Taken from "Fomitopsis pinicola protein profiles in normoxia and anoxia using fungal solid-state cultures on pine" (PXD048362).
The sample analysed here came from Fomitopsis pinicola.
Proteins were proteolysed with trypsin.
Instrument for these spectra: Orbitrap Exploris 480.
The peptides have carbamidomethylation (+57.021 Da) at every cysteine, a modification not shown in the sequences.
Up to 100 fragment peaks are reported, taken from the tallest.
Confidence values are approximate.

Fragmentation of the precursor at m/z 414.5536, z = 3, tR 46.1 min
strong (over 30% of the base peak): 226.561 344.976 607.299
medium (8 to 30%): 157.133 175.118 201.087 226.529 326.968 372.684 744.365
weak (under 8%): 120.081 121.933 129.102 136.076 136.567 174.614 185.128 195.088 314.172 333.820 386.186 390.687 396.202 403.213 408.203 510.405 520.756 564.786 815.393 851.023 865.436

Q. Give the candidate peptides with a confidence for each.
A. {"LAELAHGFPMR": "99%"}

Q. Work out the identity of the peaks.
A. 607.299 y5; 372.684 y6++; 157.133 a2; 744.365 y6; 201.087 internal AE; 175.118 y1; 403.213 y3; 815.393 y7; 408.203 y7++; 386.186 y3-NH3; 314.172 b3; 564.786 y10++; 120.081 F immonium; 520.756 y9-NH3++; 185.128 b2; 195.088 internal HG

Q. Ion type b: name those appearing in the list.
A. b2 and b3.

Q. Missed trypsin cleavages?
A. The peptide contains none.

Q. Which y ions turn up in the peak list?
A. y1, y3, y5, y6, y7 and y10.